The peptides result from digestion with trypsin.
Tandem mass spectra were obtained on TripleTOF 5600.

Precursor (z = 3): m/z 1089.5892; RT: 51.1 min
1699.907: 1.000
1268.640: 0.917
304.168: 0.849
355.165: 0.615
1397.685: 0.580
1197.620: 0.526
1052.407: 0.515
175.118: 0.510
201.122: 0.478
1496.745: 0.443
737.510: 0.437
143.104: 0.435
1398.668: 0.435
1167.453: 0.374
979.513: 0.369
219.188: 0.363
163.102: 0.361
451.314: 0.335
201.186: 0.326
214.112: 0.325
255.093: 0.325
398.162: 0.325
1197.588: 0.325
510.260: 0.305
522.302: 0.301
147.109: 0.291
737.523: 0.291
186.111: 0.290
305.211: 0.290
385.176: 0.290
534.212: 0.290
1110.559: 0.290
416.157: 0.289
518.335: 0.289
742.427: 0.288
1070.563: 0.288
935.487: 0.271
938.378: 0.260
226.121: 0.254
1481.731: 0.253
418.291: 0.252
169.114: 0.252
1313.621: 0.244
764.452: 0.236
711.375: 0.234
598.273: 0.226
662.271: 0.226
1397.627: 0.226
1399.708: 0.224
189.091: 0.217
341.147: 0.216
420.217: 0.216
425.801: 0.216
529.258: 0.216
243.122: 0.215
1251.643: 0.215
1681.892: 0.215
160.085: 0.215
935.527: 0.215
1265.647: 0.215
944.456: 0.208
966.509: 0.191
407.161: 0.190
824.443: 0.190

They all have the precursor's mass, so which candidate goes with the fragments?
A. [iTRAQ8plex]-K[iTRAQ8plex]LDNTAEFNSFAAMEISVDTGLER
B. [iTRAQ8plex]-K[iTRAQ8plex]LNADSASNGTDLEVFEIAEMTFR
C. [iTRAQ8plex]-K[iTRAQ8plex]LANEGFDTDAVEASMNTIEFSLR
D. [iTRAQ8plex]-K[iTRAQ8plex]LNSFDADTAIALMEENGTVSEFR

[iTRAQ8plex]-K[iTRAQ8plex]LANEGFDTDAVEASMNTIEFSLR, option C.

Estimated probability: 0.99
Explained peaks: y1 = 175.118 | cleaved tag = 305.211 | b2 2+ = 425.801 | b4 2+ = 518.335 | y4 = 522.302 | b1 = 737.510 | b8 2+ = 742.427 | b12 2+ = 935.527 | y8 = 979.513 | b15-NH3 2+ = 1070.563 | y9 = 1110.559 | y10 = 1197.588 | y11 = 1268.640 | y12 = 1397.685 | b22-NH3 2+ = 1481.731 | y13 = 1496.745 | b10-H2O = 1681.892 | b10 = 1699.907